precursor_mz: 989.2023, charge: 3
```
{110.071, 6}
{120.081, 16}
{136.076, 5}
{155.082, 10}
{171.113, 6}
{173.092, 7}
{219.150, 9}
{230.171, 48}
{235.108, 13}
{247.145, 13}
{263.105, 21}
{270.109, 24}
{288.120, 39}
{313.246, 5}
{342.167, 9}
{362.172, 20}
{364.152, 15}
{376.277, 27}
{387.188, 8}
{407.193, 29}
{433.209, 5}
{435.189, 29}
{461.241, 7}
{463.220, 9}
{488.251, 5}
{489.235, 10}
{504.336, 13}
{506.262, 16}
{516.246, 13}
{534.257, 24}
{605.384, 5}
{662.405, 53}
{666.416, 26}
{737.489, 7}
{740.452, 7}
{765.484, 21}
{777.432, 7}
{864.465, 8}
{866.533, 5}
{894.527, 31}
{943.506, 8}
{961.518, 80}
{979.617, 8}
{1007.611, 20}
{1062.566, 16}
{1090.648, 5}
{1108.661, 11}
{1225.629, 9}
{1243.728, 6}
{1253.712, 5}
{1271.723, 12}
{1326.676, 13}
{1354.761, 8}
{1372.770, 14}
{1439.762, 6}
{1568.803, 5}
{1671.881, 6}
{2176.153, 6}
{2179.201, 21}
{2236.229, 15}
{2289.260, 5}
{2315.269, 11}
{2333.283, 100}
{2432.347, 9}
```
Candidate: ATDFVVPGPGK[+229.1629]VEITYTPSDGTQK[+229.1629] (prob. 99%)
PTMs: a TMT 6/10/11-plex tag on K11 and a TMT 6/10/11-plex tag on K24
Calculated mass: 2964.5850 Da
Error: +0.0 ppm
Intensity explained: 80%
Backbone bonds with an ion: 19 of 23
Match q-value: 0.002
Order taken from the database: A1-T2, P9-V12
Fragment matches: 120.081 F immonium; 136.076 Y immonium; 155.082 b2-H2O; 173.092 b2; 219.150 int FV-CO; 230.171 intact tag; 235.108 int DF-CO; 247.145 int FV; 263.105 int DF; 270.109 b3-H2O; 288.120 b3; 362.172 int DFV; 364.152 int TDF; 376.277 y1; 407.193 a4; 435.189 b4; 461.241 int DFVV; 463.220 int TDFV; 504.336 y2; 506.262 a5; 516.246 b5-H2O; 534.257 b5; 605.384 y3; 662.405 y4; 666.416 int PGPGK[+229.1629]; 740.452 int PGK[+229.1629]VE; 765.484 int PGPGK[+229.1629]V; 777.432 y5; 864.465 y6; 943.506 y7-H2O; 961.518 y7; 1062.566 y8; 1225.629 y9; 1326.676 y10; 1439.762 y11; 1568.803 y12; 2179.201 y16; 2236.229 y17; 2315.269 y18-H2O; 2333.283 y18; 2432.347 y19

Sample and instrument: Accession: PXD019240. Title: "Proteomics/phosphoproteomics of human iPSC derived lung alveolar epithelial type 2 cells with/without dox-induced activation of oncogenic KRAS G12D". The sample was sourced from Homo sapiens. Sample conditions: strain: iPSC line with NKX2-1 GFP and SFTPC tdTomato reporters; material: iPSC-derived alveolar epithelial type 2 cells; genotype: doxycycline-inducible KRAS G12D in AAVS1; extract: whole proteome; tmt mix: doxycycline vs vehicle. Digestion was done with trypsin. Acquisition instrument: Q Exactive HF-X. Where isotope peaks gave a fragment's charge, it was converted to its singly charged m/z.